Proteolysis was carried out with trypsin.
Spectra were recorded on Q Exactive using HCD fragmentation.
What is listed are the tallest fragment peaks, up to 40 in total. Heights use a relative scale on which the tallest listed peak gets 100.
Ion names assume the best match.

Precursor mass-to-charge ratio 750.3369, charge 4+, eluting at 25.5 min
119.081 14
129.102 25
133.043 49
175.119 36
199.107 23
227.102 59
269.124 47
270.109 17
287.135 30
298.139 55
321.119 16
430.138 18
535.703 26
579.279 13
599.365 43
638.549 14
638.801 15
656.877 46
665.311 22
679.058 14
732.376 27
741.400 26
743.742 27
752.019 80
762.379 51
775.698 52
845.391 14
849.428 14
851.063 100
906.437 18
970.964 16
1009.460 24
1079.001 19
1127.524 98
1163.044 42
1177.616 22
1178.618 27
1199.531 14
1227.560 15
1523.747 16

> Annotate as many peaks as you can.
  175.119 y1 +R
  665.311 y5
  849.428 y7 +AL
  1009.460 y8 +C[Carbamidomethyl]
  1199.531 y9 +W[Trp->Kynurenin]
  1523.747 y12 +PVK
  762.379 y12^2
  906.437 y14^2 +C[Carbamidomethyl]K
  970.964 y15^2 +E
  1079.001 y17^2 +TD
  1127.524 y18^2 +P
  752.019 y18^3
  1163.044 y19^2 +A
  775.698 y19^3
  1227.560 y20^2 +E
  851.063 y21^3 +P
  287.135 y2-NH3
  270.109 b3-H2O
  430.138 b4-H2O
  199.107 int(PT)
  227.102 int(PE)
  298.139 int(PEA)
  133.043 imm C(cam)

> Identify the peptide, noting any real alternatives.
1. EGTC[Carbamidomethyl]PEAPTDEC[Carbamidomethyl]KPVKW[Trp->Kynurenin]C[Carbamidomethyl]ALSHHER	0.90

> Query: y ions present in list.
y1, y5, y7, y8, y9, y12, y14, y15, y17, y18, y19, y20 and y21.